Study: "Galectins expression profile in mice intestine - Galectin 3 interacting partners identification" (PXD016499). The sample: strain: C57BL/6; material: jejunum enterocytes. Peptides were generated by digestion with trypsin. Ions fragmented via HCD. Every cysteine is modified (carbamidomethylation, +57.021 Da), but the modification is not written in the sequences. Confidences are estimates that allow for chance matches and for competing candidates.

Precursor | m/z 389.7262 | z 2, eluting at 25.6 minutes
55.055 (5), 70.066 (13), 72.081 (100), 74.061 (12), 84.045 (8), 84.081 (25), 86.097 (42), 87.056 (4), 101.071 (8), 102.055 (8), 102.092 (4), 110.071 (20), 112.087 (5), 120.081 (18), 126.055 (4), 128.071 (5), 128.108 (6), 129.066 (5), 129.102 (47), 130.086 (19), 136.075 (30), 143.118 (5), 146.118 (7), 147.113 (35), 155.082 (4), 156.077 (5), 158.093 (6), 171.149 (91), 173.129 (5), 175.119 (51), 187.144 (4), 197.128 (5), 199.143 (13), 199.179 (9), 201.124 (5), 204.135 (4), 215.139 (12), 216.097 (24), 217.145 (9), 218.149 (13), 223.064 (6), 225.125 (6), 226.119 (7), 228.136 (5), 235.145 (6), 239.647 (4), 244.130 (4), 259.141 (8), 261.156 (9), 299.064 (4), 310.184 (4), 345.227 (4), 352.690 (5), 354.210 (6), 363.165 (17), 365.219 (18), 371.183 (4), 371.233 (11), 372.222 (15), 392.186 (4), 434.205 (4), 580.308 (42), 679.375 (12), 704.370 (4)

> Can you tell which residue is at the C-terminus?
K, lysine.

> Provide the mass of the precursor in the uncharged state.
Mass (neutral) 777.438 Da, computed as (m/z − 1.00728) × 2.

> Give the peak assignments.
72.081	imm(V)
84.045	imm(Q-NH3)
84.081	imm(K-NH3)
101.071	imm(Q)
120.081	imm(F)
129.102	y1-H2O
130.086	y1-NH3
147.113	y1
171.149	a2
199.143	b2
201.124	y2-NH3
216.097	int(SQ)
218.149	y2
363.165	int(SQF)
365.219	y3
434.205	int(SQFA)
580.308	y5
679.375	y6

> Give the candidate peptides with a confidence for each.
VVSQFAK
ID confidence: 95%
Other possibilities: none close

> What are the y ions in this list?
y1, y2, y3, y5 and y6.